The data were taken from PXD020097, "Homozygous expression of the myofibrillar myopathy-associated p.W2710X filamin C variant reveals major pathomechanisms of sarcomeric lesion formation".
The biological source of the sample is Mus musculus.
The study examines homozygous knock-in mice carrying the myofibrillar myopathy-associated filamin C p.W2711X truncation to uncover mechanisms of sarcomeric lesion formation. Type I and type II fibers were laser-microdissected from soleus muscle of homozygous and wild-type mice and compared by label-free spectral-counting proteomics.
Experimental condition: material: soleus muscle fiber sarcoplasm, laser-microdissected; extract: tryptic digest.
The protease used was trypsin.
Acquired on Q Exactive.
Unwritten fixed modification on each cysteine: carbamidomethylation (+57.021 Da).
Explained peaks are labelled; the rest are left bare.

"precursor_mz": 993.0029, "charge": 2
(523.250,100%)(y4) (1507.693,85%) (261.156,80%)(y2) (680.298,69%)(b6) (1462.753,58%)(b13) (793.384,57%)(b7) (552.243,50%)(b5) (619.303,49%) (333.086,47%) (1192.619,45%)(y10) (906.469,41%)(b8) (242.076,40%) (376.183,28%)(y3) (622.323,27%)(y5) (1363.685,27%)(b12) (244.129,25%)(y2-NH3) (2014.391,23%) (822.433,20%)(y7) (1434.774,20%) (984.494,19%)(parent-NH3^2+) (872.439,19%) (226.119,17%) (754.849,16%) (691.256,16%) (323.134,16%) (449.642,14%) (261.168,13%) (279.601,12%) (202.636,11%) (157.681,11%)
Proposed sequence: LEGDHQLLQESLVFDNK
Confidence: 99%
Mods: none
Mass error: +0.5 ppm
Intensity explained: 61%
Protein's organism: Mus musculus
Residues whose order the peaks leave open: L1-H5, Q9-E10, S11-L12, N16-K17